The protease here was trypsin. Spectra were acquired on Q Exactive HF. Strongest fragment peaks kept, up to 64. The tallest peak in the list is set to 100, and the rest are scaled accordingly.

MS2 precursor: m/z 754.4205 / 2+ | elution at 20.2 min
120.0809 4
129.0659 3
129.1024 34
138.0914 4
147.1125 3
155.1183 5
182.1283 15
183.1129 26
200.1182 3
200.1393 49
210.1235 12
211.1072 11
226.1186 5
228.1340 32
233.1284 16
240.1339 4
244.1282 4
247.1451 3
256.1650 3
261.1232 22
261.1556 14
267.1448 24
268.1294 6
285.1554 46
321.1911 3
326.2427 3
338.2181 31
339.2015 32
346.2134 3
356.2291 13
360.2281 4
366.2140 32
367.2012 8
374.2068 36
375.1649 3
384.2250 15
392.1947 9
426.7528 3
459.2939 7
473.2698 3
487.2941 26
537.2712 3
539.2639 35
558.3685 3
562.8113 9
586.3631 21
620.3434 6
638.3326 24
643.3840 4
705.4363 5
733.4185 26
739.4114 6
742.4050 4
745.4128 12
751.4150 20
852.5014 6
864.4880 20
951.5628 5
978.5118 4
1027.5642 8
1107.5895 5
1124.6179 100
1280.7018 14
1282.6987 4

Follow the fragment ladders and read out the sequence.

The precursor has m/z 754.4205 and charge 2+, which gives a neutral mass of 1506.826 Da.

For the y series, read from the C-terminus and start from water plus a proton (19.018):
y1 147.1125: +128.0947 = K
y2 261.1556: +114.0431 = N
y3 392.1947: +131.0391 = M
y4 539.2639: +147.0692 = F
y5 638.3326: +99.0687 = V
y6 751.4150: +113.0824 = L/I
y8 1027.5642: +276.1492 = a gap consistent with L/I + Y
y9 1124.6179: +97.0537 = P
y ion 1280.7018: +156.0839 = a gap consistent with R, or G + V
Gap between the last y ion and the whole peptide (MH+): 227.13 = a gap consistent with A + R, or L/I + N, or Q + V

Series: b; read from: N-terminus; start: a proton (1.007):
b2 228.1340: +227.1267 = a gap consistent with A + R, or L/I + N, or Q + V
b3 285.1554: +57.0214 = G
b4 384.2250: +99.0696 = V

These singly charged ions give only part of the sequence: [gap 227.1267]GVP[gap 276.1492]LVFMNK. Mass does not tell L from I, so L stands for either.

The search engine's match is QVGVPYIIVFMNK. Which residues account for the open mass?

QV weighs 227.127, for the gap of 227.1267.
YI weighs 276.147, for the gap of 276.1492.
Its calculated mass is 1506.827 Da, and the precursor gives 1506.826.

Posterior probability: 99%
Marked peaks: 147.1125 is y1 +K, 261.1556 is y2 +N, 392.1947 is y3 +M, 539.2639 is y4 +F, 638.3326 is y5 +V, 751.4150 is y6 +I, 1027.5642 is y8 +YI, 1124.6179 is y9 +P, 562.8113 is y9++, 1280.7018 is y11 +GV, 228.1340 is b2 +QV, 285.1554 is b3 +G, 384.2250 is b4 +V, 129.1024 is y1-H2O, 244.1282 is y2-NH3, 375.1649 is y3-NH3, 1107.5895 is y9-NH3, 210.1235 is b2-H2O, 211.1072 is b2-NH3, 267.1448 is b3-H2O, 268.1294 is b3-NH3, 366.2140 is b4-H2O, 367.2012 is b4-NH3, 739.4114 is b7-H2O, 852.5014 is b8-H2O, 951.5628 is b9-H2O, 200.1393 is a2, 356.2291 is a4, 745.4128 is prec-H2O++, 233.1284 is internal PY-CO, 247.1451 is internal VF, 256.1650 is internal VGV, 261.1232 is internal PY, 326.2427 is internal IIV, 360.2281 is internal IVF, 374.2068 is internal PYI, 487.2941 is internal PYII, 586.3631 is internal PYIIV, 120.0809 is Imm-F